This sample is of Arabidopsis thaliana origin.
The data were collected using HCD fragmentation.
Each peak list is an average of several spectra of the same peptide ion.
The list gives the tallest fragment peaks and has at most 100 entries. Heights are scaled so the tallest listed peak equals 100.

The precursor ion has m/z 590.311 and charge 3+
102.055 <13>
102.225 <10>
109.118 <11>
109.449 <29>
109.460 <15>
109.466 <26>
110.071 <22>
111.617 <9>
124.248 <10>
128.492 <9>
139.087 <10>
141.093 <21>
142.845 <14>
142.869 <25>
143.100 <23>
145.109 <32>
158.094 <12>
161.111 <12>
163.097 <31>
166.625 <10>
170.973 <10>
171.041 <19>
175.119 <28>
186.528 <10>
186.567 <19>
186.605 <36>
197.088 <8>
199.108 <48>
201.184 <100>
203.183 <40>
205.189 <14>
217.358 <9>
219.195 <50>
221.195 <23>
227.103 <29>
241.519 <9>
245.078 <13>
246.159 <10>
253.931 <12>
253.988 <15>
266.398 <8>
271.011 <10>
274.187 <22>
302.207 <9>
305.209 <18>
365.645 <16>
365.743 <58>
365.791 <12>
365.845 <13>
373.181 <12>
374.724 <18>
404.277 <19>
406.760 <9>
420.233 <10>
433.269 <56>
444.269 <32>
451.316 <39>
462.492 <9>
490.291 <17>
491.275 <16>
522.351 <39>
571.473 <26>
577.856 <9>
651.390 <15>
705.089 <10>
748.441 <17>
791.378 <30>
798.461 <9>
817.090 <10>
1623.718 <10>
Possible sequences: {"[iTRAQ8plex]-QGGEDETPEAK[iTRAQ8plex]": "99%"}
Molecular formula: C60[13C]14H121N19[15N]2O28 | Protein match: RGG repeats nuclear RNA binding protein C (RGGC, Q9LVT8) | Protein's organism: Arabidopsis thaliana
Fragment assignments: b1 433.269 | y2 522.351 | y1 451.316 | b5 791.378 | intact tag 305.209 | y4²⁺ 374.724 | b2 490.291 | y4 748.441 | y3 651.390 | imm E 102.055